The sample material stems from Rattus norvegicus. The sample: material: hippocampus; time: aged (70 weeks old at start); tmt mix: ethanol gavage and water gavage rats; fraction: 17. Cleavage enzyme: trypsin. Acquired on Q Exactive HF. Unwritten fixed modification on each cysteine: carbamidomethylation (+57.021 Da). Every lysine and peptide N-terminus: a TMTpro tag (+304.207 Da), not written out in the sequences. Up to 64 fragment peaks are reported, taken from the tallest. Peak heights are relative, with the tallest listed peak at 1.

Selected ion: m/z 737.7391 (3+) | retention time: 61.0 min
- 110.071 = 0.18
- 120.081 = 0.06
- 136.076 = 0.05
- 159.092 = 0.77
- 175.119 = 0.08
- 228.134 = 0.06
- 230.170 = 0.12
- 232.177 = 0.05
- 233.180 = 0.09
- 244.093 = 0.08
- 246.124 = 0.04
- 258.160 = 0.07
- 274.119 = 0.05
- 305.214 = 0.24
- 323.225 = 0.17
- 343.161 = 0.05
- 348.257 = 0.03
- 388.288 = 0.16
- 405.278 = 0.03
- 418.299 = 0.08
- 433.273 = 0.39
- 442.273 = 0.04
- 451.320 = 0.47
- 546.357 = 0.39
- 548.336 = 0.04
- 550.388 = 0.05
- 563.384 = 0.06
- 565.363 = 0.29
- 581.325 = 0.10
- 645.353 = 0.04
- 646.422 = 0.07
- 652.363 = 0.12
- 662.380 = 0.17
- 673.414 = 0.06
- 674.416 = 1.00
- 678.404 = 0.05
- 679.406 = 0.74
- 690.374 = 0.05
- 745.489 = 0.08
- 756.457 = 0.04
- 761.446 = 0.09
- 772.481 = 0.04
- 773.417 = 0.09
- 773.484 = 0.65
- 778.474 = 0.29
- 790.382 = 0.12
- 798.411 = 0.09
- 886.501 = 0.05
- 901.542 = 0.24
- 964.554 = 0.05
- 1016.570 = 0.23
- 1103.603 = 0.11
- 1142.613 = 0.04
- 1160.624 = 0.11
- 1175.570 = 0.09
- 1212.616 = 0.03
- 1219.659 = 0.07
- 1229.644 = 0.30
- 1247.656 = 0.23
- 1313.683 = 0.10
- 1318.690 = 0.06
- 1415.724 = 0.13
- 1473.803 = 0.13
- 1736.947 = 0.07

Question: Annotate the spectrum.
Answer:
- 451.32: y1+
- 565.36: y2+
- 679.41: y3+
- 778.47: y4+
- 964.55: y5+
- 433.27: b1+
- 546.36: b2+
- 674.42: b3+
- 773.48: b4+
- 901.54: b5+
- 1016.57: b6+
- 1103.60: b7+
- 1160.62: b8+
- 1247.66: b9+
- 548.34: y2-NH3+
- 662.38: y3-NH3+
- 761.45: y4-NH3+
- 756.46: b4-NH3+
- 1142.61: b8-H2O+
- 1229.64: b9-H2O+
- 1415.72: b10-H2O+
- 405.28: a1+
- 646.42: a3+
- 745.49: a4+
- 1219.66: a9+
- 228.13: internal-QV
- 244.09: internal-QD
- 246.12: internal-SW-CO
- 274.12: internal-SW
- 343.16: internal-VQD
- 159.09: imm(W)
- 305.21: tag ion

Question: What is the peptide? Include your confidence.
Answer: QLQVQDSGSWVNNK, 0.99
Likely interfering peptide: HSM[Oxidation]NPFCEIAVEEAVR, 3+, precursor 737.03. Ions: y1+ 175.12, y7+ 773.42, b4+ 790.38, y8+ 886.50, y10+ 1175.57